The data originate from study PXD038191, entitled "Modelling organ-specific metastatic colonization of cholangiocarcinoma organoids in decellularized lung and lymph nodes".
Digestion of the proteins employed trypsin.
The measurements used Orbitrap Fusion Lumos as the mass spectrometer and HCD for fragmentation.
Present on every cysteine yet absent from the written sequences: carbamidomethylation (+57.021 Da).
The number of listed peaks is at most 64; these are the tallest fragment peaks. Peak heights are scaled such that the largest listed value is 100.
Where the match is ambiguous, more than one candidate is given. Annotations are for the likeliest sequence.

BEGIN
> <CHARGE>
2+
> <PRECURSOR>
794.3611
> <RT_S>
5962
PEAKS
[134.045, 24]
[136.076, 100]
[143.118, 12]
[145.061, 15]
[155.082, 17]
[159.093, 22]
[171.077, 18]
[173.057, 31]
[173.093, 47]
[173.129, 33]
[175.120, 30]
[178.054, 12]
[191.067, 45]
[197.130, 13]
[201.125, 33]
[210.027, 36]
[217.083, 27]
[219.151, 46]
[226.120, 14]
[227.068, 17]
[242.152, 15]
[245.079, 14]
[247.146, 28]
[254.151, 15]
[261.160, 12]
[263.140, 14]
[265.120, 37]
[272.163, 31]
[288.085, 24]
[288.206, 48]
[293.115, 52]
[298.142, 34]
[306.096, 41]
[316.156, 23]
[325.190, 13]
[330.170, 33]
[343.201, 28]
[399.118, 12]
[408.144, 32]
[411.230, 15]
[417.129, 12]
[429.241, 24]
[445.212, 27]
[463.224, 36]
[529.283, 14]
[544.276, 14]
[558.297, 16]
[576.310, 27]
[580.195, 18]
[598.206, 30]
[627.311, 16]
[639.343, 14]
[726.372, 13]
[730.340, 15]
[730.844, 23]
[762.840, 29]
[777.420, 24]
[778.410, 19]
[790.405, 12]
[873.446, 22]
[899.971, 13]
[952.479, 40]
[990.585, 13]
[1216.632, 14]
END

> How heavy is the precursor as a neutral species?
1586.708 Da [(m/z − 1.00728) × 2].

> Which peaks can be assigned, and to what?
134.045 [y1+] | 191.067 [y2+] | 306.096 [y3+] | 598.206 [y5+] | 247.146 [b2+] | 463.224 [b4+] | 576.310 [b5+] | 790.405 [b7+] | 173.057 [y2-H2O+] | 288.085 [y3-H2O+] | 417.129 [y4-H2O+] | 580.195 [y5-H2O+] | 445.212 [b4-H2O+] | 558.297 [b5-H2O+] | 873.446 [b8-H2O+] | 219.151 [a2+] | 298.142 [VSE-H2O internal] | 316.156 [VSE internal] | 330.170 [SEI internal] | 408.144 [YED internal] | 429.241 [VSEI internal] | 136.076 [immonium Y]

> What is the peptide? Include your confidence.
FVSEIVDTVYEDGD
Match probability: 99%
Other contenders: none in contention

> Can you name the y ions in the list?
y1, y2, y3 and y5.

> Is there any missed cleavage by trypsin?
No, none.

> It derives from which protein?
Collagen alpha-3(VI) chain (COL6A3, P12111), residues 1661 to 1674.